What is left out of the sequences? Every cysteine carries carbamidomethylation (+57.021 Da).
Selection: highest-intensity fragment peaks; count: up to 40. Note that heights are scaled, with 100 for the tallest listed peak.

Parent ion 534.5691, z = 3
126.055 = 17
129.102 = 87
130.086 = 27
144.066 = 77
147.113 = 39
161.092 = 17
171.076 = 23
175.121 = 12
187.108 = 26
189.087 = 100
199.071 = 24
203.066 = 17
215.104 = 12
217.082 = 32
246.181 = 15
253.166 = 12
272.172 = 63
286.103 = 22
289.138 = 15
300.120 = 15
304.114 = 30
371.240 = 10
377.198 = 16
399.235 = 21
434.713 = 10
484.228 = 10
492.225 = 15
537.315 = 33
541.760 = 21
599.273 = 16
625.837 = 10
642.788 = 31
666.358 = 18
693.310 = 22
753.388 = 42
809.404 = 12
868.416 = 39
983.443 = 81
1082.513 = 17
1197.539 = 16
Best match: DTTSDVDDSEYRAK
Estimated confidence: confident
PTMs: none
Calculated mass: 1600.6853 Da
Intensity explained: 72%
Cleavages seen: 10 of 13
Protein: L-lysine 2,3-aminomutase (Ferpe_0541, H9UAY6)
Protein's organism: Fervidobacterium pennivorans
Neutral mass: 1600.685 Da
Peptide ends: one end was not made by the enzyme
Order not fixed by the main ion series: D1-T2, Y11-A13
Explained peaks: 129.102 y1-H2O, 130.086 y1-NH3, 147.113 y1, 187.108 int(DV-CO), 189.087 a2, 199.071 b2-H2O, 203.066 int(SD), 215.104 int(DV), 217.082 b2, 286.103 int(TSD-H2O), 300.120 b3-H2O, 304.114 int(TSD), 377.198 y6++, 434.713 y7++, 492.225 y8++, 537.315 y4, 541.760 y9++, 599.273 y10++, 642.788 y11++, 666.358 y5, 693.310 y12++, 753.388 y6, 868.416 y7, 983.443 y8, 1082.513 y9, 1197.539 y10

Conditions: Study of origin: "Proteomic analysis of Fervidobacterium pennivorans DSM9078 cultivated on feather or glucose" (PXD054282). Biological source: Fervidobacterium pennivorans DSM 9078. Experimental condition: strain: DSM 9078; genome: CP003260. Enzyme: trypsin. Data acquired on Orbitrap Exploris 480.